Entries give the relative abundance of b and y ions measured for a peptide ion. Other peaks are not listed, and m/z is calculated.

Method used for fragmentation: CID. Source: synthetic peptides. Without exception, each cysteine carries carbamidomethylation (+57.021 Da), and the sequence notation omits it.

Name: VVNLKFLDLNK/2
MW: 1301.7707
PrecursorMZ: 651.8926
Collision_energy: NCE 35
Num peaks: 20
199.144 60 b2
261.156 130 y2
313.187 420 b3
374.240 599 y3
375.213 90 y6^2+
426.271 210 b4
439.261 20 y7^2+
489.267 290 y4
552.824 819 y9^2+
554.366 60 b5
602.351 470 y5
701.434 170 b6
749.419 999 y6
814.519 230 b7
877.514 649 y7
929.545 719 b8
990.598 240 y8
1042.630 160 b9
1104.641 380 y9
1156.672 130 b10

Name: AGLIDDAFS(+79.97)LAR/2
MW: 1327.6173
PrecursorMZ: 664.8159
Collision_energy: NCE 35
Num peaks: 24
242.150 150 b3
246.156 40 y2
355.234 90 b4
359.240 90 y3
372.676 30 y6^2+
430.189 40 y7^2+
470.261 130 b5
487.703 40 y8^2+
526.238 230 y4
544.245 140 y9^2+
585.288 110 b6
600.787 170 y10^2+
629.297 170 y11^2+
656.325 999 b7
673.307 50 y5
744.344 90 y6
803.393 100 b8
859.371 220 y7
970.392 20 b9
974.398 430 y8
1083.476 20 b10
1087.482 190 y9
1154.513 40 b11
1200.566 30 y10

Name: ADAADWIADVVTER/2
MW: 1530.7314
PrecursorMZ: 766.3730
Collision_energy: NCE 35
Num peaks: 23
258.108 30 b3
304.162 30 y2
329.146 30 b4
405.209 260 y3
444.173 90 b5
504.278 260 y4
602.304 30 y10^2+
603.346 130 y5
630.252 260 b6
673.341 50 y12^2+
718.373 370 y6
743.336 350 b7
789.410 999 y7
814.373 170 b8
902.494 569 y8
929.400 60 b9
1028.468 150 b10
1088.573 260 y9
1127.537 210 b11
1203.600 160 y10
1228.584 30 b12
1274.638 30 y11
1357.627 20 b13

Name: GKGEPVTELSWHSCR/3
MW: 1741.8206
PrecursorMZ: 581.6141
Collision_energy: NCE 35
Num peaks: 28
186.124 60 b2
280.124 60 y4^2+
335.150 30 y2
372.188 90 b4
373.164 50 y5^2+
416.680 30 y6^2+
422.182 140 y3
473.222 90 y7^2+
499.761 20 b10^2+
537.743 20 y8^2+
559.241 190 y4
568.309 20 b6
588.267 50 y9^2+
637.801 30 y10^2+
661.330 50 b12^2+
669.357 10 b7
686.327 929 y11^2+
704.846 10 b13^2+
745.320 80 y5
750.849 80 y12^2+
779.359 999 y13^2+
798.399 60 b8
832.352 120 y6
911.483 20 b9
945.436 40 y7
998.515 30 b10
1074.479 20 y8
1175.526 30 y9

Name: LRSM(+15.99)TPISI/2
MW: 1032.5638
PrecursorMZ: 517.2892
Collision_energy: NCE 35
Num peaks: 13
219.134 490 y2
270.192 40 b2
351.684 20 b6^2+
408.226 60 b7^2+
429.271 340 y4
451.742 629 b8^2+
460.747 20 y8^2+
504.260 50 b4
530.318 30 y5
605.308 310 b5
764.386 50 y7
815.444 999 b7
902.476 150 b8

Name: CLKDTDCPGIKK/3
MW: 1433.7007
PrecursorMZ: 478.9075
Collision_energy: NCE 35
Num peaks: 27
147.113 30 y1
201.612 20 b3^2+
271.687 200 y5^2+
274.122 30 b2
275.208 40 y2
309.649 10 b5^2+
351.702 999 y6^2+
367.163 100 b6^2+
388.292 40 y3
402.217 30 b3
409.215 30 y7^2+
445.313 100 y4
447.178 290 b7^2+
459.739 539 y8^2+
517.244 230 b4
524.215 100 b9^2+
542.366 589 y5
580.757 40 b10^2+
581.300 170 y10^2+
618.292 30 b5
637.842 30 y11^2+
644.805 50 b11^2+
702.397 70 y6
733.319 559 b6
893.349 100 b7
1160.507 40 b10
1161.593 40 y10

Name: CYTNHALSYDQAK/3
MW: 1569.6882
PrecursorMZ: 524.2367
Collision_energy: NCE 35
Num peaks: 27
218.150 12 y2
312.653 25 y5^2+
324.101 160 b2
338.629 308 b5^2+
346.208 62 y3
356.169 74 y6^2+
374.148 296 b6^2+
412.711 62 y7^2+
425.149 37 b3
430.690 136 b7^2+
448.230 25 y8^2+
461.235 111 y4
474.206 62 b8^2+
516.759 74 y9^2+
539.192 25 b4
573.781 111 y10^2+
613.251 62 b10^2+
624.299 999 y5
676.251 49 b5
677.280 567 b11^2+
705.836 148 y12^2+
711.331 666 y6
712.799 247 b12^2+
747.288 74 b6
824.415 444 y7
860.372 37 b7
895.452 111 y8